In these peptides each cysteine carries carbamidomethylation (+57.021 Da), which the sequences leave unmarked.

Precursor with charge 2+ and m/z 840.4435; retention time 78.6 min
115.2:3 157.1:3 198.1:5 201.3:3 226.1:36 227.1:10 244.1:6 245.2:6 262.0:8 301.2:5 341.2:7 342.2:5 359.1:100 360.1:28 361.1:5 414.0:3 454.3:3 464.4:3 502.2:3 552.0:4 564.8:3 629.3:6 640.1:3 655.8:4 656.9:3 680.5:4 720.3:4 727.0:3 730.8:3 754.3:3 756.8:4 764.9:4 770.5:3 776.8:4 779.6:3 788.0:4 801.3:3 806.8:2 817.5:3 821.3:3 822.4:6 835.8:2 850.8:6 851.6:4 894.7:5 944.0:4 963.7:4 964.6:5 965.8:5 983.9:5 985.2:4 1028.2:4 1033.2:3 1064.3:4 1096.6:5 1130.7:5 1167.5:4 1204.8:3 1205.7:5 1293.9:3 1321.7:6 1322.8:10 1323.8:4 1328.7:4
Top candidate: MGGVLHALALTTGVPQD (probable)
Modifications: none
Calculated mass: 1678.8712 Da
Matched intensity: 39%
Bond coverage: 3 of 16
Measured neutral mass: 1678.872 Da
Peak annotations: 244.1 is y2-18; 245.2 is y2-17; 262.0 is y2; 341.2 is y3-18; 359.1 is y3; 360.1 is y3+i; 963.7 is b10; 1321.7 is b14

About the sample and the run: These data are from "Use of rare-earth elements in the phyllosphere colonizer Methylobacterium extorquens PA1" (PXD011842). Derived from Methylorubrum extorquens PA1. Sample conditions: strain: PA1; material: bacterial cells; setting: in planta (Arabidopsis thaliana phyllosphere). The protease here was trypsin. Tandem mass spectra were obtained on Orbitrap Fusion by means of HCD fragmentation. Fragment m/z values are accurate only to about 0.5.